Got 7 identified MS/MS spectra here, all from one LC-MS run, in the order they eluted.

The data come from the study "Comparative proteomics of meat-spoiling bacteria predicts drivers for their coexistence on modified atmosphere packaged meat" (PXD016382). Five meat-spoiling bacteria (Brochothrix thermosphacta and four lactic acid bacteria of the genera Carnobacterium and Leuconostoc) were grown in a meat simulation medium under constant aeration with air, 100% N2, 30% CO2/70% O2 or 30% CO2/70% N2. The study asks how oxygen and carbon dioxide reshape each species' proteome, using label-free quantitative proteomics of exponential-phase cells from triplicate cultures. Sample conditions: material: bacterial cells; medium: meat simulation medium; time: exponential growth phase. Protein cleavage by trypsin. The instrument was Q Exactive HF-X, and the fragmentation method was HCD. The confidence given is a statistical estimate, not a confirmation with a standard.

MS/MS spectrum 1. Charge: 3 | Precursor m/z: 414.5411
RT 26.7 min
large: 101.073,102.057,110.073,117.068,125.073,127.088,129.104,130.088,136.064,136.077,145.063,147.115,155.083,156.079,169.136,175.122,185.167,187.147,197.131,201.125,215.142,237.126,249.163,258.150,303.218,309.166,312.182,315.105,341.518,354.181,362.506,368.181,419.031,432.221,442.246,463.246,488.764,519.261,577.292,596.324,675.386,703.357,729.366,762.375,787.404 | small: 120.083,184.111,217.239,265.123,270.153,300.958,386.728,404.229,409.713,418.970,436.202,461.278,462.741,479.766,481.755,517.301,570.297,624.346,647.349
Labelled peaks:
101.073: imm(Q)
110.073: imm(H)
117.068: a2
129.104: y1-18
130.088: y1-17
136.077: imm(Y)
145.063: b2
147.115: y1
258.150: y2-17
436.202: b5-18
461.278: y4
462.741: y7^2+
463.246: y7^2+ 13C
577.292: y10^2+
624.346: y5
787.404: y6
Assignment: SGTAHYYSVQK isolated at M+1
Estimated confidence: 99%
Intensity explained: 33% | Neutral mass: 1240.601 Da (M+1 peak)

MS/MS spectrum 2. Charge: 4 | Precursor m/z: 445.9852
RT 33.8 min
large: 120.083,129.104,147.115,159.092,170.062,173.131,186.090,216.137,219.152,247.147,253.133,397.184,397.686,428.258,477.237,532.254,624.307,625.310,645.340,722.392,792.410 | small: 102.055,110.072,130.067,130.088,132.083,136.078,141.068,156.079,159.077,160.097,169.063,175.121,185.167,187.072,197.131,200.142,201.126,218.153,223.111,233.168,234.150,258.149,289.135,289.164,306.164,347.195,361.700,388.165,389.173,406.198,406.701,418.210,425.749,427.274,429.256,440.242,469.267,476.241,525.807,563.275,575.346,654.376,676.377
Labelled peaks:
102.055: imm(E)
110.072: imm(H)
120.083: imm(F)
129.104: y1-18
130.088: y1-17
136.078: imm(Y)
147.115: y1
173.131: a2
201.126: b2
258.149: y2-18
347.195: y3
476.241: y4
563.275: y5
Assignment: TVSYHVKPASFSEAEK isolated at M+1
Estimated confidence: 90%
Intensity explained: 23% | Neutral mass: 1779.912 Da (M+1 peak)

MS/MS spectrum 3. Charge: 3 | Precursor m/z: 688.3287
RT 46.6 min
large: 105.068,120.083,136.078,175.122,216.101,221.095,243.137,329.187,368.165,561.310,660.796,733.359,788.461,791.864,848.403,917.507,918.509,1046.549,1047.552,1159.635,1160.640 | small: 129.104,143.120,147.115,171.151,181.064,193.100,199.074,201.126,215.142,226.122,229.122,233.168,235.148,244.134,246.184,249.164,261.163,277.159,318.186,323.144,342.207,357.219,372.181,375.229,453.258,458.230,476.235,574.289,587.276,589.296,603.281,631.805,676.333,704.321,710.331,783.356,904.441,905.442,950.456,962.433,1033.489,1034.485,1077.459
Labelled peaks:
120.083: imm(F)
136.078: imm(Y)
175.122: y1
193.100: a2
221.095: b2
244.134: y4-17^2+
318.186: int(GFI)
368.165: b3
458.230: int(VDKD)
561.310: y5
603.281: y11^2+
660.796: y12^2+
676.333: y6
710.331: y13^2+
733.359: y7
783.356: y14-17^2+
791.864: y14^2+
848.403: y15^2+
950.456: y17^2+
962.433: y9
1077.459: y10
Assignment: YGFIYVDKDNDGN(+0.98)GTLDR
Estimated confidence: 99%
Intensity explained: 41% | Neutral mass: 2061.964 Da

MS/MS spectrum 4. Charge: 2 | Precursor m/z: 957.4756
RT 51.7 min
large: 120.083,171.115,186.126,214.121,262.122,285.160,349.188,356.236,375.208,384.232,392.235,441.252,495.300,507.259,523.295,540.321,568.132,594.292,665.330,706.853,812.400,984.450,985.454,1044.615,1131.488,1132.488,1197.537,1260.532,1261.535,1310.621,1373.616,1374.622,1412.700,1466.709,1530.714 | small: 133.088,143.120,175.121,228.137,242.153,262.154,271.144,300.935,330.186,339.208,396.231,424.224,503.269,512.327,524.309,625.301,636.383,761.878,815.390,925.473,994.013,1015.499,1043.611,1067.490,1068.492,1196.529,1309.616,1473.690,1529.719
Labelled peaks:
120.083: imm(F)
143.120: a2
171.115: b2
175.121: y1
262.154: y2
271.144: int(NVG)
285.160: b3
349.188: y3
356.236: a4
384.232: b4
424.224: b5-17
441.252: b5
507.259: y5
512.327: a6
523.295: b6-17
540.321: b6
594.292: y6
636.383: b7-17
665.330: y7
812.400: y8
984.450: y10
985.454: y10 13C
1067.490: y11-64
1068.492: y11-64 13C
1131.488: y11
1132.488: y11 13C
1196.529: y12-64
1197.537: y12-64 13C
1260.532: y12
1261.535: y12 13C
1309.616: y13-64
1310.621: y13-64 13C
1373.616: y13
1374.622: y13 13C
1529.719: y15
1530.714: y15 13C
Assignment: GLNVGVLEM(+15.99)GDFASGTSSR isolated at M+1
Estimated confidence: 99%
Intensity explained: 59% | Neutral mass: 1912.937 Da (M+1 peak)

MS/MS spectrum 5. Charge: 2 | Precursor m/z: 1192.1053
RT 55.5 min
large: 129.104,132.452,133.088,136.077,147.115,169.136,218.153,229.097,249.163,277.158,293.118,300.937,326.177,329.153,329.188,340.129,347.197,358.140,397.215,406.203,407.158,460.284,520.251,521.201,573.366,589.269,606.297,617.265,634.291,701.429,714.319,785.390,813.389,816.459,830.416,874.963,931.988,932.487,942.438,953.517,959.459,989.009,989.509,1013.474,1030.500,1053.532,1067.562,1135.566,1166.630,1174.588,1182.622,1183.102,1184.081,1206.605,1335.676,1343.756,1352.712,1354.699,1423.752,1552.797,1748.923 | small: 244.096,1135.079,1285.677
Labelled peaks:
129.104: y1-18
136.077: imm(Y)
147.115: y1
218.153: y2
229.097: int(NN)
244.096: int(EN)
249.163: a2
277.158: b2
293.118: int(YE)
326.177: int(PVE)
329.188: y3-18
340.129: int(ENN-18)
347.197: y3
358.140: int(ENN)
397.215: int(PVEA)
406.203: b3
407.158: int(YEN)
460.284: y4
520.251: b4
573.366: y5
606.297: a5
617.265: b5-17
634.291: b5
701.429: y6
714.319: b6-17
813.389: b7-17
816.459: y7
830.416: b7
874.963: y15^2+
931.988: y16^2+
932.487: y16^2+ 13C
942.438: b8-17
953.517: y8
959.459: b8
989.009: y17^2+
989.509: y17^2+ 13C
1013.474: b9-17
1030.500: b9
1053.532: y18^2+
1067.562: y9
1166.630: y10
1183.102: p-17^2+
1335.676: y11-17
1352.712: y11
1423.752: y12
1552.797: y13
1748.923: y15
Assignment: IYENNPVEAWVNHDQLLEAK isolated at M+1
Estimated confidence: 99%
Intensity explained: 83% | Neutral mass: 2382.196 Da (M+1 peak)

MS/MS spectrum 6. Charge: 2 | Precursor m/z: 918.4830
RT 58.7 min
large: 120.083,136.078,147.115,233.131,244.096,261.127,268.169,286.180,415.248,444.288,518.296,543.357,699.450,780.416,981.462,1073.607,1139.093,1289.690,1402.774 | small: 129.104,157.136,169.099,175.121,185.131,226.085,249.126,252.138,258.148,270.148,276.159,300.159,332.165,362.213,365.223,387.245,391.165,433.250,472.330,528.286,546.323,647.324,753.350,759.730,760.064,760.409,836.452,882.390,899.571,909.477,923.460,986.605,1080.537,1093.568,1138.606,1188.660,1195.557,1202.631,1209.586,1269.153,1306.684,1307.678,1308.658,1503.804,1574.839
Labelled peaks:
129.104: y1-18
136.078: imm(Y)
147.115: y1
233.131: a2
252.138: int(PAT-18)
258.148: y2-18
261.127: b2
268.169: int(ATI-18)
270.148: int(PAT)
276.159: y2
286.180: int(ATI)
332.165: b3
528.286: b5-18
836.452: y15^2+
909.477: p-17^2+
1202.631: y10
1503.804: y13
1574.839: y14
Assignment: YPATISEAELLEEIEK isolated at M+1
Estimated confidence: 99%
Intensity explained: 27% | From protein: Bifunctional protein FolD (folD, A0A2R8A1L9) | Residues: 69-84 | Neutral mass: 1834.951 Da (M+1 peak)

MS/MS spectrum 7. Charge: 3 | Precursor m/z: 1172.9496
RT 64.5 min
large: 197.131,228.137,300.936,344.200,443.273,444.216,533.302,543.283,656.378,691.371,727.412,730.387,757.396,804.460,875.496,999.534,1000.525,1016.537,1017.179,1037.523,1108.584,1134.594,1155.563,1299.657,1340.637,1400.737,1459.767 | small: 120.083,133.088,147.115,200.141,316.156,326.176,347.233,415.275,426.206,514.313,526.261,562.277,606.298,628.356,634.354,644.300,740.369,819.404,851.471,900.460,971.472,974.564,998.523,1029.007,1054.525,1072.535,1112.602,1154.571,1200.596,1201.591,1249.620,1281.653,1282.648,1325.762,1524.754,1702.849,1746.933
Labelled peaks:
120.083: imm(F)
147.115: y1
197.131: int(VP)
200.141: a2
228.137: b2
316.156: int(SEV)
326.176: int(PLD)
344.200: int(PVF)
347.233: y3
426.206: b4-18
443.273: int(VPVF)
444.216: b4
514.313: int(PVFVA)
526.261: b5-17
533.302: y5
543.283: b5
628.356: int(PVFVAN)
634.354: y6
656.378: b6
691.371: y7
727.412: b7
730.387: y14^2+
804.460: y8
875.496: y9
971.472: b9
974.564: y10
1054.525: b10-18
1072.535: b10
1108.584: y21^2+
1134.594: y11
1200.596: b11
1201.591: b11 13C
1249.620: y12
1281.653: b12-18
1282.648: b12-17
1299.657: b12
1459.767: y14
1702.849: y16
Assignment: NLSEVIADETQVPVFVANEPLDC(+57.02)VAIGTGESLK isolated at M+2
Estimated confidence: 99%
Intensity explained: 65% | From protein: Cell shape-determining protein MreB (mreB, A0A2R8A132) | Residues: 294-326 | Neutral mass: 3515.827 Da (M+2 peak)